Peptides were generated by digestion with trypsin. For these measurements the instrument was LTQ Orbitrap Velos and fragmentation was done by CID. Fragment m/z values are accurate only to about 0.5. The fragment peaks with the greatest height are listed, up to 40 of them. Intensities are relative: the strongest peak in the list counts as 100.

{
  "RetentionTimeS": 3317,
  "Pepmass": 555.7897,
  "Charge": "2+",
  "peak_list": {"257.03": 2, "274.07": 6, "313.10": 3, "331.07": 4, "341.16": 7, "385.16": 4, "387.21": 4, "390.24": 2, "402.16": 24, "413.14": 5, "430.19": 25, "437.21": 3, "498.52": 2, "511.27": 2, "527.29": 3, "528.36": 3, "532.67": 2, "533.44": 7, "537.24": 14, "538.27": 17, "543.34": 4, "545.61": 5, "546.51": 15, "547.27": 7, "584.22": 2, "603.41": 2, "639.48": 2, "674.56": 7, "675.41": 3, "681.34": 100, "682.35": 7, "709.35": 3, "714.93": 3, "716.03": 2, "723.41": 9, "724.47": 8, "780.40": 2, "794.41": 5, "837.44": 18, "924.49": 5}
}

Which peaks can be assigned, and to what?
y3 +YVR at 437.21, y4 +F at 584.22, y5 +P at 681.34, y5++ at 341.16, y6 +V at 780.40, y7 +G at 837.44, y8 +S at 924.49, b3 +WSG at 331.07, b4 +V at 430.19, b5 +P at 527.29, b3-H2O at 313.10, a4 at 402.16, precursor-H2O++ at 546.51, y5 13C at 682.35

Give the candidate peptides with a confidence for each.
WSGVPFYVR
Certainty: near certain, 99%

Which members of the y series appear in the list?
y3, y4, y5, y6, y7 and y8.

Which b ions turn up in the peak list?
b3, b4 and b5.

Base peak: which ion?
The ion observed at m/z 681.34 is y5. It represents the last 5 residues (PFYVR), charge 1+.